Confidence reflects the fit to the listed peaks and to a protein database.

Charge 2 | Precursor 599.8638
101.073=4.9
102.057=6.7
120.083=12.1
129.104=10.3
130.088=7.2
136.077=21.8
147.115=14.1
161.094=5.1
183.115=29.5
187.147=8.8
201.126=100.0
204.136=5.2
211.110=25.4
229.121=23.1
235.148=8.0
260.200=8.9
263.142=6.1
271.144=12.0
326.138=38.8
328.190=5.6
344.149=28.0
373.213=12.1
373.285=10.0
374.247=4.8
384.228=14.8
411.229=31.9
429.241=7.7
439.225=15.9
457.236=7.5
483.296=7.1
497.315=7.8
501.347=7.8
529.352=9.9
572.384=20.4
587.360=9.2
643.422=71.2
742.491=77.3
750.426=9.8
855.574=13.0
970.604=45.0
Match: EVDIVAAQLLK (99%)
Modified residues: none
Theoretical neutral mass: 1197.6969 Da
Precursor mass error: +13.5 ppm
Cleavages seen: 9 of 10
Residues the ladder does not order: E1-V2
Fragment matches:
101.073=4.9 immonium Q
102.057=6.7 a1
120.083=12.1 ?
129.104=10.3 y1-H2O
130.088=7.2 y1-NH3
136.077=21.8 ?
147.115=14.1 y1
161.094=5.1 ?
183.115=29.5 ?
187.147=8.8 ?
201.126=100.0 a2
204.136=5.2 ?
211.110=25.4 b2-H2O
229.121=23.1 b2
235.148=8.0 ?
260.200=8.9 y2
263.142=6.1 ?
271.144=12.0 AAQ internal
326.138=38.8 b3-H2O
328.190=5.6 VDI internal
344.149=28.0 b3
373.213=12.1 ?
373.285=10.0 y3
374.247=4.8 ?
384.228=14.8 AAQL internal
411.229=31.9 ?
429.241=7.7 a4
439.225=15.9 b4-H2O
457.236=7.5 b4
483.296=7.1 ?
497.315=7.8 ?
501.347=7.8 y4
529.352=9.9 ?
572.384=20.4 y5
587.360=9.2 ?
643.422=71.2 y6
742.491=77.3 y7
750.426=9.8 ?
855.574=13.0 y8
970.604=45.0 y9

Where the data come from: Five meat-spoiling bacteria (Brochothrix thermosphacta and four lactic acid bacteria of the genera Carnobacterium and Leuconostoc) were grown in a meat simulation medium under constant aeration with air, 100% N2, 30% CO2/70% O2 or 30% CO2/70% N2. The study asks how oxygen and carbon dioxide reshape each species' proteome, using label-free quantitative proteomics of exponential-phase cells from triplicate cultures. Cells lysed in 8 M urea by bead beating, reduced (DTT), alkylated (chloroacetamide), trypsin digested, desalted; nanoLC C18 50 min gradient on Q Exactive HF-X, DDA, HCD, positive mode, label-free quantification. Experimental condition: material: bacterial cells; medium: meat simulation medium; time: exponential growth phase. Proteolytic enzyme: trypsin. For these measurements the instrument was Q Exactive HF-X and fragmentation was done by HCD.